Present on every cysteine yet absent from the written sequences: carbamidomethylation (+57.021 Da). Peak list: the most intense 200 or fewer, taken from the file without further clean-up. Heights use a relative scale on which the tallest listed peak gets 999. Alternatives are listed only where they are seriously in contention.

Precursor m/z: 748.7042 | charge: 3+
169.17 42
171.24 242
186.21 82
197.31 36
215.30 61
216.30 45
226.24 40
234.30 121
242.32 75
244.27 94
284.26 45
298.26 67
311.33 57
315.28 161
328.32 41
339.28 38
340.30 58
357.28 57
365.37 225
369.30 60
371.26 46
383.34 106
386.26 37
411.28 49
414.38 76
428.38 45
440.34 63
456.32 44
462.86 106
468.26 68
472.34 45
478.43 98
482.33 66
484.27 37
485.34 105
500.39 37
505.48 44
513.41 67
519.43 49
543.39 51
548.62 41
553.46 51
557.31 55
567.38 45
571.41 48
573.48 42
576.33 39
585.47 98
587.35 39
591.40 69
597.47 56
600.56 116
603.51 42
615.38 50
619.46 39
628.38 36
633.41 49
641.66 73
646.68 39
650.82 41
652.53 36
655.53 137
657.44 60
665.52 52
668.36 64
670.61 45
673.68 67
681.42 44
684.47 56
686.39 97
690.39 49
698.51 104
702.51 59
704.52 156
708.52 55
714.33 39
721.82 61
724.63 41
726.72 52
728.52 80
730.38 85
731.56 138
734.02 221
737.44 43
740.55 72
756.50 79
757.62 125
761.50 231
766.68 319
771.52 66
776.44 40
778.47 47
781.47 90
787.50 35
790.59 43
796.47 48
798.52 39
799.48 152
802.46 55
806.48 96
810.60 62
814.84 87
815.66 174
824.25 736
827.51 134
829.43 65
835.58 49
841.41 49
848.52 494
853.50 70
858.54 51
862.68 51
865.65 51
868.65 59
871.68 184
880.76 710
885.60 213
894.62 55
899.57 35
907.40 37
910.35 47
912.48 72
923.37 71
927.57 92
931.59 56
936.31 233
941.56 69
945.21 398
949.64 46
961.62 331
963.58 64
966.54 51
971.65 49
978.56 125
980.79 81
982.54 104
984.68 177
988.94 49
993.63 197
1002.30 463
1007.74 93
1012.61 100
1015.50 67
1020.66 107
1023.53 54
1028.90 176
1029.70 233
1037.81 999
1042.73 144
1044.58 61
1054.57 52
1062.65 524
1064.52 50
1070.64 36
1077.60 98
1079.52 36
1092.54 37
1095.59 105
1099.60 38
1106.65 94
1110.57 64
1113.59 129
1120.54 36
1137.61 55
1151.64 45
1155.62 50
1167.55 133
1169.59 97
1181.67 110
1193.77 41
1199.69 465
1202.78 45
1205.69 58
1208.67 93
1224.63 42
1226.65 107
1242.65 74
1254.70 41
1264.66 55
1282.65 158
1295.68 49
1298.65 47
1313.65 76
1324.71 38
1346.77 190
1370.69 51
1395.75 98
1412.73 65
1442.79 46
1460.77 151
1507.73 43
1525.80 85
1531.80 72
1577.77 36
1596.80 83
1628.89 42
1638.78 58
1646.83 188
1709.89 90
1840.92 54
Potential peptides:
1. AVANEIDANFHTISGPEIMSK, probability 99%
PTMs: none | Monoisotopic mass: 2243.0892 Da | Share of listed intensity explained: 40% | Bonds covered: 17 of 20 | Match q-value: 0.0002 | Observed mass: 2243.091 Da
Ions assigned: 171.24 (b2), 234.30 (y2), 242.32 (b3), 339.28 (b4-NH3), 365.37 (y3), 468.26 (b5-NH3), 478.43 (y4), 485.34 (b5), 600.56 (y11 2+), 704.52 (y6), 757.62 (y14-H2O 2+), 761.50 (y7), 766.68 (y14 2+), 824.25 (y15 2+), 848.52 (y8), 871.68 (y16-H2O 2+), 880.76 (y16 2+), 945.21 (y17 2+), 961.62 (y9), 1002.30 (y18 2+), 1037.81 (y19 2+), 1062.65 (y10), 1181.67 (y11-H2O), 1199.69 (y11), 1346.77 (y12), 1460.77 (y13), 1531.80 (y14), 1646.83 (y15)

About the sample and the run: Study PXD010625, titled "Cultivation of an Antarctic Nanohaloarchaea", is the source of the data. Experimental condition: run type: fraction series; organism: Candidatus Nanohaloarchaeum antarcticus with Halorubrum lacusprofundi (enrichment co-culture); material: cells (whole cell protein extract); extract: SDS-PAGE gel slice, in-gel trypsin digest; fraction: gel slice 95-175 kDa. The peptides come from proteins digested with trypsin. Mass spectrometer used: Orbitrap Fusion Lumos. Low-resolution MS/MS; allow 0.5 m/z on fragment masses.